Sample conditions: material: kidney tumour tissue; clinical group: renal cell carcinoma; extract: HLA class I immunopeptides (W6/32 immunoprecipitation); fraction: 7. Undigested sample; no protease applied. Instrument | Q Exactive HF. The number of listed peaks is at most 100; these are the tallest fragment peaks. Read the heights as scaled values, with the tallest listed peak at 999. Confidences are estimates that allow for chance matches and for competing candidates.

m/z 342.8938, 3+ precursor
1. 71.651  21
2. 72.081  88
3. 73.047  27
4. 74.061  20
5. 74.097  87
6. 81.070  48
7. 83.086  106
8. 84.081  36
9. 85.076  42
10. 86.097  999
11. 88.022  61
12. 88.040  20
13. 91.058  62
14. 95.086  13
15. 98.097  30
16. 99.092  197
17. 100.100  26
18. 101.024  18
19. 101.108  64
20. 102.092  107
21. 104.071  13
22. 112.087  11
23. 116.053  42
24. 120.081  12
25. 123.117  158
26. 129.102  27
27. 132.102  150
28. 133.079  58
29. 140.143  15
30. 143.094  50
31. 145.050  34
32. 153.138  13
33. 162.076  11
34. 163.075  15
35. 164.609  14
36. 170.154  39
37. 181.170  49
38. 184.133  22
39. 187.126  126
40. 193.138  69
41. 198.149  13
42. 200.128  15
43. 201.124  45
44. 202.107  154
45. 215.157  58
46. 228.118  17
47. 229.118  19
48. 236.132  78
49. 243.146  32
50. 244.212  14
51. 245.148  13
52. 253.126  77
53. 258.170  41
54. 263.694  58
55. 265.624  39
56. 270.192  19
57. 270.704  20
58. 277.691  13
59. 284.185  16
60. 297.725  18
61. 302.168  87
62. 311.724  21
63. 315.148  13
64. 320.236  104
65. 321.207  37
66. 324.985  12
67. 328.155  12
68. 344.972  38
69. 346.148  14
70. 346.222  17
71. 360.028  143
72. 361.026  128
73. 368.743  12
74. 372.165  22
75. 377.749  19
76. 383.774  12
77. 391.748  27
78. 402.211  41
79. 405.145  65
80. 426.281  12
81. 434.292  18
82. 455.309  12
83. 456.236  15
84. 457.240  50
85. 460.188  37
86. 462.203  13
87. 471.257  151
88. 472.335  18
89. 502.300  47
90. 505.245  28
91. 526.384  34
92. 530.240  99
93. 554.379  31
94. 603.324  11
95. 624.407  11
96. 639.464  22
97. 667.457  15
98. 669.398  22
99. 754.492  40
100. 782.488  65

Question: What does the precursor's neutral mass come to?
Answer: It comes to 1025.660 Da, via (m/z − 1.00728) × 3.

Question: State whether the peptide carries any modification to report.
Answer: No reportable modification.

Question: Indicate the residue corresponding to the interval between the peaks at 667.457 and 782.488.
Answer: The peaks are 115.031 apart, matching aspartate (D) with residue mass 115.027.

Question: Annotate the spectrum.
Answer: 132.102 = y1 +I, 270.192 = b2 +RL, 455.309 = b4 +KG, 554.379 = b5 +V, 277.691 = b5++, 667.457 = b6 +I, 782.488 = b7 +D, 391.748 = b7++, 526.384 = a5, 639.464 = a6, 754.492 = a7, 72.081 = immonium V, 84.081 = immonium K-NH3, 86.097 = immonium L/I, 88.040 = immonium D, 101.108 = immonium K, 112.087 = immonium R-NH3

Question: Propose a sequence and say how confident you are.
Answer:
1) RLKGVIDLI: 98%

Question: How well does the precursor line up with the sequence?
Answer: Calculated m/z: 342.8938; error: -0.1 ppm.

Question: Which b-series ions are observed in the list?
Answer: b2, b4, b5, b6 and b7.

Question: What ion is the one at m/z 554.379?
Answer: That's b5 at m/z 554.379, in other words the first 5 residues (RLKGV), charge 1+.